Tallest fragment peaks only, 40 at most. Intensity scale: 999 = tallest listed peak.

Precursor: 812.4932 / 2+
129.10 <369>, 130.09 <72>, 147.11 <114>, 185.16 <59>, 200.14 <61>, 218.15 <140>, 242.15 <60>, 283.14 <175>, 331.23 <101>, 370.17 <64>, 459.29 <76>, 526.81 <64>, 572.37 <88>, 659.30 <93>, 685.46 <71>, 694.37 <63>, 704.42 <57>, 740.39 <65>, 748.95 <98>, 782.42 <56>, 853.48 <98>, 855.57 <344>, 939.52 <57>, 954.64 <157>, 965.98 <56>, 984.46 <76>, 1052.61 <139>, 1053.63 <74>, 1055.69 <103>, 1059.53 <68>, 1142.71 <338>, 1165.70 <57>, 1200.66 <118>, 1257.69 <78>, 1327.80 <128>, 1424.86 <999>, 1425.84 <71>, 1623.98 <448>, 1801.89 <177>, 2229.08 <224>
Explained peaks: y1 = 147.11 | y2 = 218.15 | y3 = 331.23 | y4 = 459.29 | y5 = 572.37 | y6 = 685.46 | y8 = 855.57 | y9 = 954.64 | y10 = 1055.69 | y11 = 1142.71 | y13 = 1327.80 | y14 = 1424.86 | b2 = 200.14 | b10 = 939.52 | b11 = 1052.61 | b11++ = 526.81 | b12 = 1165.70 | y1-H2O = 129.10 | y1-NH3 = 130.09 | y14-NH3++ = 704.42 | precursor = 1623.98 | internal IQ = 242.15 | internal PGQ = 283.14 | internal PGQS = 370.17
Suggested sequence: KAPGQSTVGLLIQLAK
Match confidence: 99%
Elemental formula: C73H130N20O21; Precursor mass error: -0.1 ppm; Matched intensity: 74%; Bond coverage: 12 of 15; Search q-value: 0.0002; Protein match: Mitochondrial thiamine pyrophosphate carrier 1 (MIR1, Q5AP79); Stretches of unproven order: K1-A2, G4-Q5, G9-L10

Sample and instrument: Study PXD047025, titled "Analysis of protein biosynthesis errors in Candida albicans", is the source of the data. The analysed material came from Candida albicans. The study develops mass spectrometry and bioinformatics pipelines to detect low-level amino acid misincorporation across the Candida albicans proteome. It compares a wild-type strain with an engineered strain that misincorporates leucine at high levels at CUG codons. Each lysate was split into 8 gel fractions, and the fractions were reinjected using exclusion lists. Recorded for this sample: strain: T0; genotype: wild type; material: cells; medium: YPD; time: exponential phase (OD 1.0-1.5). The digestion used trypsin. What were the spectra measured on? Q Exactive.